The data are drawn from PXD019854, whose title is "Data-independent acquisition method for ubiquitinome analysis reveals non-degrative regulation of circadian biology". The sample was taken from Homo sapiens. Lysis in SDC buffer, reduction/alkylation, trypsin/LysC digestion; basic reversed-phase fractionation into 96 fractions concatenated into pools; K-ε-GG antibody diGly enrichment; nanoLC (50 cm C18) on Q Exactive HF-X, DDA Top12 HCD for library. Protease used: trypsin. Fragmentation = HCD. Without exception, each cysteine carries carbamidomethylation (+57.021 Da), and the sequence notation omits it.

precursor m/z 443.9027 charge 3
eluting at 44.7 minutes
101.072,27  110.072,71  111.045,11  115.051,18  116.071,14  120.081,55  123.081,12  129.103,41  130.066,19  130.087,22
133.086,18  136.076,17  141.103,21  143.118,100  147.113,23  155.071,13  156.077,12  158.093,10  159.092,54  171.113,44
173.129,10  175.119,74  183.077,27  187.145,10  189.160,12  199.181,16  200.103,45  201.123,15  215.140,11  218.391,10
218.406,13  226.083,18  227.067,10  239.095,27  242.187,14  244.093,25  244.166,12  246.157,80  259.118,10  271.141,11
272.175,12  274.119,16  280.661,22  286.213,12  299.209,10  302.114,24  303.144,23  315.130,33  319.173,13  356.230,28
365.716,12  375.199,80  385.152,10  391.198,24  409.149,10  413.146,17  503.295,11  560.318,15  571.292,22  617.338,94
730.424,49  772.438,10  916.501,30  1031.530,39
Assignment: VAQDWLK[GG]EAR
Chance of being right: 99%
Molecular formula: C58H92N18O18; Calculated mass: 1328.6837 Da; Backbone bonds with an ion: 8 of 9; Protein's organism: Homo sapiens; Measured neutral mass: 1328.686 Da; Order taken from the database: V1-A2
Assigned peaks: 101.072 = imm Q; 143.118 = a2; 158.093 = y1-NH3; 159.092 = imm W; 171.113 = b2; 175.119 = y1; 200.103 = internal-AQ; 244.093 = internal-QD; 246.157 = y2; 274.119 = internal-DW-CO; 302.114 = internal-DW; 315.130 = internal-AQD; 356.230 = internal-LK[GG]; 365.716 = y5 2+; 375.199 = y3; 571.292 = y8-H2O 2+; 617.338 = y4; 730.424 = y5; 916.501 = y6; 1031.530 = y7